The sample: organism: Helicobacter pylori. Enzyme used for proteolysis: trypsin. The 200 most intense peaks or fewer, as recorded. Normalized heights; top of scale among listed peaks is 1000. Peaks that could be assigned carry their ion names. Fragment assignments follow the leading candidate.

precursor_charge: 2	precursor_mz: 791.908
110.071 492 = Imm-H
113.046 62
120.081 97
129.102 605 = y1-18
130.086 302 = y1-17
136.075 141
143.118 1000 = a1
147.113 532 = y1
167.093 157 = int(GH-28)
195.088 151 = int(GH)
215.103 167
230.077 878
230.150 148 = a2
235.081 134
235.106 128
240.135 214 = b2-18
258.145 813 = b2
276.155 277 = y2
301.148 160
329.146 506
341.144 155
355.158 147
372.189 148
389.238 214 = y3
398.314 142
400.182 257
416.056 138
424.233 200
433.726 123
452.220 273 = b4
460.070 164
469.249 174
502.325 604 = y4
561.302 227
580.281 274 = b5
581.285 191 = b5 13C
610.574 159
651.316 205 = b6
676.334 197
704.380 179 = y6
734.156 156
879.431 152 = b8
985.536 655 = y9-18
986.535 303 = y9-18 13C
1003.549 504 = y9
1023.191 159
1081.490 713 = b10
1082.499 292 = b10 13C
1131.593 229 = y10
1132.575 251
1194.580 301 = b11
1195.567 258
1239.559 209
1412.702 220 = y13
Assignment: (cam)-ISGHQALDSDILEK (80%)
Measured neutral mass: 1581.801 Da